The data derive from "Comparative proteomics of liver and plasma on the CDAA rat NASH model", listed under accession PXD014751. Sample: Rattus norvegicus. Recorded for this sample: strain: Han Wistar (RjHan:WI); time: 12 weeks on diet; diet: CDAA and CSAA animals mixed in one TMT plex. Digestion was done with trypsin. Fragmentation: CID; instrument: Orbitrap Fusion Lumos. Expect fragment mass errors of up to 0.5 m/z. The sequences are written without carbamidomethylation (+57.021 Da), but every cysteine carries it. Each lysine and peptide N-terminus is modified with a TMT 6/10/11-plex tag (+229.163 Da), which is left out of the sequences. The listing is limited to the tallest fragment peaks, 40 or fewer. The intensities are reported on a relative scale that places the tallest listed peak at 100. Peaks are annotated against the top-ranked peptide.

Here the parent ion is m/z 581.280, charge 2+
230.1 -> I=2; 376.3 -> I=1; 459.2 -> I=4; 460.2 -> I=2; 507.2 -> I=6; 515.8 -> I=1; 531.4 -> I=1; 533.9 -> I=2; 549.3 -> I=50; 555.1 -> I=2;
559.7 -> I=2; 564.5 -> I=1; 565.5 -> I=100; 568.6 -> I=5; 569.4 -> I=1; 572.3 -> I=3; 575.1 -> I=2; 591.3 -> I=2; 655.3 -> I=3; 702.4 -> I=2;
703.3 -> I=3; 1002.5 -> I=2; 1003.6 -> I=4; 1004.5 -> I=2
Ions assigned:
  507.2 y4
  655.3 b3 +M(ox)YD
  572.3 p-18^2+
Best hit: M(ox)YDGFQR
P(correct): 60%
Also possible: none
Neutral mass: 1160.545 Da